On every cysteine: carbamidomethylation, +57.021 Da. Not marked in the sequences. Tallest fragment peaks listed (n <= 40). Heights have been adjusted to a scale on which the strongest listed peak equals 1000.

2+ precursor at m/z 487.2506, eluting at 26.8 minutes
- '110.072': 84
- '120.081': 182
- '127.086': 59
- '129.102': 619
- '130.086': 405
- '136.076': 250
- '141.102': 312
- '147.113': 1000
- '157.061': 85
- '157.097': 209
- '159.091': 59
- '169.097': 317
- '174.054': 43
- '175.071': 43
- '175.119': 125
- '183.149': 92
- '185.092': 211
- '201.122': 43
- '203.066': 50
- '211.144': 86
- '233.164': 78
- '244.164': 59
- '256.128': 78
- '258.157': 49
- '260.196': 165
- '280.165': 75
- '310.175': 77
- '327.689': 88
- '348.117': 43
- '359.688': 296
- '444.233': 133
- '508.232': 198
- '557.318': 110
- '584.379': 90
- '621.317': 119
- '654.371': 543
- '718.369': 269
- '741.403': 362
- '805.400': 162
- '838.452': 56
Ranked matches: {"APSPLWM[Oxidation]R": "99%"}
Modified residues: oxidation on M7 | Chemical formula: C44H68N12O11S | Calculated monoisotopic mass: 972.4851 Da | Precursor mass error: +1.6 ppm | Matched intensity: 45% | Bonds covered: 5 of 7 | Precursor neutral mass: 972.487 Da
Fragment matches:
654.37,y5-CH4SO
741.40,y6-CH4SO
169.10,b2
141.10,a2
359.69,y5++
718.37,y5
508.23,y3
805.40,y6
444.23,y3-CH4SO
175.12,y1
621.32,y4
557.32,y4-CH4SO
327.69,y5-CH4SO++
256.13,b3
159.09,imm W
838.45,y7-CH4SO
258.16,y2-CH4SO

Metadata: Proteolytic enzyme: trypsin. Peptides were fragmented with HCD and the spectra were recorded on Q Exactive.